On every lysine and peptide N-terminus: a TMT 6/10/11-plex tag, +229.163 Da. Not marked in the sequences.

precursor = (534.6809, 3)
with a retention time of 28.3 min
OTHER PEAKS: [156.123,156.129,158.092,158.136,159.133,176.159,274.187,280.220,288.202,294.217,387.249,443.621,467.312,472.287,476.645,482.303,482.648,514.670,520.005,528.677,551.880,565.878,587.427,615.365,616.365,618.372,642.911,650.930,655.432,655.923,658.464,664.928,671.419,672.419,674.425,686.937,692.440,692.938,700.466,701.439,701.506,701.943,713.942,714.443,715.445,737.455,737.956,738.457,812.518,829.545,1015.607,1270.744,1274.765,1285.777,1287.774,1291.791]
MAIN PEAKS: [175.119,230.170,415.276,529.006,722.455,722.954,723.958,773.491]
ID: KADKPTVR
Probability: 99%
Mods: only the fixed ones | Monoisotopic mass: 1601.0233 Da | Error: -1.5 ppm | Explained intensity: 41% | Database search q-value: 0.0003 | From protein: NADH dehydrogenase [ubiquinone] iron-sulfur protein 3, mitochondrial (ND-30, Q9VZU4) | Protein positions: 43-50 | Organism: Drosophila melanogaster | Measured neutral mass: 1601.021 Da | Order not fixed by the main ion series: P5-T6
Marked peaks:
m/z 415.276: y5^2
m/z 773.491: b3
m/z 529.006: precursor-17^3
m/z 175.119: y1
m/z 230.170: cleaved tag
m/z 829.545: y5
m/z 387.249: b3^2
m/z 472.287: y4
m/z 664.928: b6^2
m/z 565.878: b4^2
m/z 587.427: b1
m/z 528.677: precursor-18^3
m/z 1015.607: y7
m/z 812.518: y5-17
m/z 274.187: y2
m/z 655.432: int(KPTV)
m/z 658.464: b2
m/z 655.923: b6-18^2
m/z 158.092: y1-17
m/z 294.217: b1^2

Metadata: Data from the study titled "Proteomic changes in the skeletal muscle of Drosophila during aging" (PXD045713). The sample derives from Drosophila melanogaster. Sample details: run type: fraction series; strain: w1118; material: thorax (skeletal muscle), male; mixed conditions: age 1 week and 8 weeks; fraction: 3. Protease for the digest: trypsin. Instrument: Orbitrap Fusion (fragmentation by HCD).